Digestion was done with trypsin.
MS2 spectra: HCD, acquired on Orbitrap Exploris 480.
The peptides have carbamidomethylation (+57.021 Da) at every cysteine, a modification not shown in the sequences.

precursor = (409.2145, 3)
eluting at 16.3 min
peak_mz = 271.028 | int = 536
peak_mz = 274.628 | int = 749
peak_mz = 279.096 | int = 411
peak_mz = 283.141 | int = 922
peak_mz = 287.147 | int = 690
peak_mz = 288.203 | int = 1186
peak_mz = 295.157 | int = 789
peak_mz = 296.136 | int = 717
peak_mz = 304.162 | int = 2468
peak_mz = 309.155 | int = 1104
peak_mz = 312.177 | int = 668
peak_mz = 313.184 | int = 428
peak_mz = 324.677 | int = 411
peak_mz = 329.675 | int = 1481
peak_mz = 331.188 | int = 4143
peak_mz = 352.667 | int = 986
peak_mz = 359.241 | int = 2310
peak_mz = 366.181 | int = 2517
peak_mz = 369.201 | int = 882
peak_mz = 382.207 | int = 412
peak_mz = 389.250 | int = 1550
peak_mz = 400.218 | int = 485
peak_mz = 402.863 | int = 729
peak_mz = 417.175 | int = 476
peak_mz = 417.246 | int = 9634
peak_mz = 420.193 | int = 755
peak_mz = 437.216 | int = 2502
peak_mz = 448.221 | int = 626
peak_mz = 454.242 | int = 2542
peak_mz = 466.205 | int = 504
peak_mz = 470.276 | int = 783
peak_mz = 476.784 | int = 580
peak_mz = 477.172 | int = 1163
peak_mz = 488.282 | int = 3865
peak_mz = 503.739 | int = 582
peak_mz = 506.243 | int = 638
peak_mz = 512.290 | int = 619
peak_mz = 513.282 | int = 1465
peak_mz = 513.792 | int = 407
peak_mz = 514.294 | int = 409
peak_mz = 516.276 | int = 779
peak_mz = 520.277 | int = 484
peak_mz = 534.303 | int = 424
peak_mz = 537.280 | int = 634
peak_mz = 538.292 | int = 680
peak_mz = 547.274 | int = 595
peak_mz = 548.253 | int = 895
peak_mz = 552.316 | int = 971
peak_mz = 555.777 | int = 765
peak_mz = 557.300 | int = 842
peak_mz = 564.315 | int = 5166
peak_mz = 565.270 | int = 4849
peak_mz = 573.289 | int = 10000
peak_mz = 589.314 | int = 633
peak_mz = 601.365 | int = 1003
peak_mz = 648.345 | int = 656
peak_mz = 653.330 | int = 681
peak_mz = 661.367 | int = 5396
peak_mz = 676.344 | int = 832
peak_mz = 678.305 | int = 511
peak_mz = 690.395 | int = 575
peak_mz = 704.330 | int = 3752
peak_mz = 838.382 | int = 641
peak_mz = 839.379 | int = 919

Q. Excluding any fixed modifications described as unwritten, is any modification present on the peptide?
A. No modifications to list.

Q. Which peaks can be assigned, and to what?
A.
y2 +ER: 304.162
y3 +L: 417.246
y4 +F: 564.315
y5 +P: 661.367
y5++: 331.188
b3 +VHE: 366.181
b4 +A: 437.216
b5 +Q: 565.270
b5++: 283.141
y3-NH3: 400.218
b5-NH3: 548.253
b5-NH3++: 274.628
a5: 537.280
int. HEAQ: 466.205

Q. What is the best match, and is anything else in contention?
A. VHEAQPFLER
Confidence: secure
Close rivals: -
Further peaks fit a co-eluting peptide: LMGFGHR, charge 2, m/z 409.21; its peaks: y2 312.177, y3 369.201, b5 506.243, y5 573.289, y6 704.330